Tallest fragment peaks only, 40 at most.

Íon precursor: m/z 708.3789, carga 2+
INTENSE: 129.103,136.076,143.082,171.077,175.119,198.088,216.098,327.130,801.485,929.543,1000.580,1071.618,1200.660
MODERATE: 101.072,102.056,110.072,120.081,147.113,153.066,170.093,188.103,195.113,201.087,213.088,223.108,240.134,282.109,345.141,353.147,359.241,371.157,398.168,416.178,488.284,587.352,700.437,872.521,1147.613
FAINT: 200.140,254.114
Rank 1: [Carbamidomethyl]-GTEAAGATIVEAIR 0.60
Peak identities:
y1 175.119
y3 359.241
y4 488.284
y5 587.352
y6 700.437
y7 801.485
y8 872.521
y9 929.543
y10 1000.580
y11 1071.618
y12 1200.660
b2 216.098
b3 345.141
b4 416.178
b2-H2O 198.088
b3-H2O 327.130
b4-H2O 398.168
a2 188.103
internal-AA 143.082
internal-EA 201.087
immonium E 102.056

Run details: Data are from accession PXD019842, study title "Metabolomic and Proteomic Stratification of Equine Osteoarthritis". This sample is of Equus caballus origin. The sample: material: synovial fluid; extract: native (no depletion). The protein sample was treated with trypsin for digestion. Data were collected on Q Exactive.